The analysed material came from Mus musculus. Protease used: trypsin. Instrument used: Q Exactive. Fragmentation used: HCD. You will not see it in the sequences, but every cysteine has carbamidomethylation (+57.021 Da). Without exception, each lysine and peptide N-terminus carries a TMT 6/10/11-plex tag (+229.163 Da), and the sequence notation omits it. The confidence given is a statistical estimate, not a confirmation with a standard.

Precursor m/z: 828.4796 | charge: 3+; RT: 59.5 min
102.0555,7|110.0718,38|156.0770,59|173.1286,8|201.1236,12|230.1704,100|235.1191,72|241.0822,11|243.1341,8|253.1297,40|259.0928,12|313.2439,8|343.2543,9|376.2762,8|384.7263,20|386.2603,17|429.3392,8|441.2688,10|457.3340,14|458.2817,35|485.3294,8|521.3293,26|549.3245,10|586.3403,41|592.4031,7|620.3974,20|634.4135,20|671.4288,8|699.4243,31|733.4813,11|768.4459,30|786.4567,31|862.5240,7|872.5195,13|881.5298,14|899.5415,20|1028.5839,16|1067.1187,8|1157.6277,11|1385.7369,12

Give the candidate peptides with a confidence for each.
IDQISIEELDIIYKVPH
Estimated confidence: 99%

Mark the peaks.
230.1704: cleaved tag
235.1191: y2-H2O
156.0770: y1
586.3403: b3
253.1297: y2
110.0718: immonium H
458.2817: b2
786.4567: b5
699.4243: b4
768.4459: b5-H2O
521.3293: int. YK
634.4135: int. IYK
620.3974: int. YKV
899.5415: b6
1028.5839: b7
457.3340: int. KV
881.5298: b6-H2O
872.5195: y5
259.0928: int. EE
1385.7369: b10
201.1236: int. IS
733.4813: int. IYKV
241.0822: int. EE-H2O
1157.6277: b8
343.2543: b1
173.1286: int. IS-CO
243.1341: int. IE
429.3392: int. KV-CO
671.4288: a4
102.0555: immonium E

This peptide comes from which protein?
Developmentally-regulated GTP-binding protein 1 (Drg1, P32233), residues 250 to 266.

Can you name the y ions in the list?
y1, y2 and y5.

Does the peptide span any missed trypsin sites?
Yes, 1: after K14.